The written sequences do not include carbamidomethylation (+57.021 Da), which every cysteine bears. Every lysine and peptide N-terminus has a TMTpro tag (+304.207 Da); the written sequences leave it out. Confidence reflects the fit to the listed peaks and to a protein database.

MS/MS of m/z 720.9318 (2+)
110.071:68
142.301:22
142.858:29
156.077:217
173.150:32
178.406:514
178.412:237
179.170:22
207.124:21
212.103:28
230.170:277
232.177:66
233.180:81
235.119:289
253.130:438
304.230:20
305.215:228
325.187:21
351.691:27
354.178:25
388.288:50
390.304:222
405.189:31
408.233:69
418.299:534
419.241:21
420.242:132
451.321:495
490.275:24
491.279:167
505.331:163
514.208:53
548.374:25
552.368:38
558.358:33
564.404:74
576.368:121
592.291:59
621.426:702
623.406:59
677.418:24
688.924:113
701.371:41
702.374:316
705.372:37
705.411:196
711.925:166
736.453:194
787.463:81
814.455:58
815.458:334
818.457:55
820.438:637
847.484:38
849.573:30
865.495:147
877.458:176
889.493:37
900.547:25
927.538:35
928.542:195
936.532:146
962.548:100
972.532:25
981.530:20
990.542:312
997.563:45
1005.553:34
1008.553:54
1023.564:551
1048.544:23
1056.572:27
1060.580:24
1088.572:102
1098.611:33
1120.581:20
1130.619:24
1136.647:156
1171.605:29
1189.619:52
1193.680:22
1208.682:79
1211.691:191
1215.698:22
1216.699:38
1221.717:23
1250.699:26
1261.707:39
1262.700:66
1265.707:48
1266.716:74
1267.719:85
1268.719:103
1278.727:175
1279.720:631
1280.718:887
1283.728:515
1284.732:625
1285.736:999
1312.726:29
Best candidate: ISAEDGLK
Confidence: 99%
Modifications: only the fixed ones
Formula: C51[13C]14H111N11[15N]4O20
Precursor error: +0.7 ppm
Explained intensity: 35%
Cleavages seen: 7 of 7
Order not fixed by the main ion series: none
Fragment matches: 305.215 = intact tag, 390.304 = a1, 418.299 = b1, 451.321 = y1, 505.331 = b2, 548.374 = a3, 558.358 = b3-H2O, 564.404 = y2, 576.368 = b3, 621.426 = y3, 677.418 = a4, 705.411 = b4, 711.925 = prec-H2O++, 736.453 = y4, 820.438 = b5, 847.484 = y5-H2O, 865.495 = y5, 877.458 = b6, 936.532 = y6, 962.548 = a7, 972.532 = b7-H2O, 990.542 = b7, 1005.553 = y7-H2O, 1023.564 = y7

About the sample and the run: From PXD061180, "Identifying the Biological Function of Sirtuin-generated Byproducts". The sample was sourced from Homo sapiens. The sample: strain: HCT116; material: cell lysate; extract: soluble fraction after 48-58 °C heat gradient; multiplexed treatments: water control, O-acetyl-ADP-ribose, ADP-ribose, nicotinamide, NAD, AMP (1 mM each). Proteolysis: trypsin. Spectra from Orbitrap Fusion Lumos, fragmentation method HCD.